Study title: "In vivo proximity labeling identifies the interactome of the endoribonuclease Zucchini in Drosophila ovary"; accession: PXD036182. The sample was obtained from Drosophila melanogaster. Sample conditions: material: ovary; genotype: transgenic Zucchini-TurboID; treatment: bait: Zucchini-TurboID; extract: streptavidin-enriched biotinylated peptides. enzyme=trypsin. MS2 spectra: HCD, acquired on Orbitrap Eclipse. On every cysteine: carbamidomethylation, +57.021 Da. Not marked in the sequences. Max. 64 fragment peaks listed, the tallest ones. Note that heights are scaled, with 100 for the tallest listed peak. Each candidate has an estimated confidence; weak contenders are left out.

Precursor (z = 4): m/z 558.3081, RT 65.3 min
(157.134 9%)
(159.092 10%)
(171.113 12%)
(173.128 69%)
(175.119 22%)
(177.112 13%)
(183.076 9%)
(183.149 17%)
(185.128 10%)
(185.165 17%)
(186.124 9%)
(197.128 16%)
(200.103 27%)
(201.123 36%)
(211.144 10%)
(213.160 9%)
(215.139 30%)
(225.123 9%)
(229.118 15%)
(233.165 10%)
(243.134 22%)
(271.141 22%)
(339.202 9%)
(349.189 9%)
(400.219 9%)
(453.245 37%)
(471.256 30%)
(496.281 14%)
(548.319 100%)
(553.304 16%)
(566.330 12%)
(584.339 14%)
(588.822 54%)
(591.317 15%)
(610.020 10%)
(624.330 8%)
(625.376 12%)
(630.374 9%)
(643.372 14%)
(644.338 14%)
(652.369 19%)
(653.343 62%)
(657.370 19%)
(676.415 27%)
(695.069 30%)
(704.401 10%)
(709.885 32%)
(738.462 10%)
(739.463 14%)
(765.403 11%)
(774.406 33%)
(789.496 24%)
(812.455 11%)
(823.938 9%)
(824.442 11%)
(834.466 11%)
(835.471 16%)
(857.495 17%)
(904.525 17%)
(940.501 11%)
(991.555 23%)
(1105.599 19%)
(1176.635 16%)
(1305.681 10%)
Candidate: SIAQALVELEANSDLKPYLR
How sure: very high, 99%
Modified residues: none
Bond coverage: 15 of 19
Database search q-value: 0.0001
Measured neutral mass: 2229.203 Da
Order not shown by the fragments: S1-I2, A3-Q4, P17-L19
What each peak is:
* 175.119 = y1
* 548.319 = y4
* 676.415 = y5
* 789.496 = y6
* 904.525 = y7
* 991.555 = y8
* 496.281 = y8++
* 1105.599 = y9
* 553.304 = y9++
* 1176.635 = y10
* 588.822 = y10++
* 1305.681 = y11
* 653.343 = y11++
* 709.885 = y12++
* 774.406 = y13++
* 823.938 = y14++
* 201.123 = b2
* 400.219 = b4
* 471.256 = b5
* 584.339 = b6
* 812.455 = b8
* 644.338 = y11-H2O++
* 765.403 = y13-H2O++
* 453.245 = b5-H2O
* 566.330 = b6-H2O
* 173.128 = a2
* 157.134 = internal-IA-CO
* 185.128 = internal-IA
* 185.165 = internal-LV-CO
* 200.103 = internal-AQ
* 213.160 = internal-LV
* 215.139 = internal-EL-CO
* 225.123 = internal-EL-H2O
* 229.118 = internal-VE
* 243.134 = internal-EL
* 271.141 = internal-AQA
* 824.442 = y14++ M+1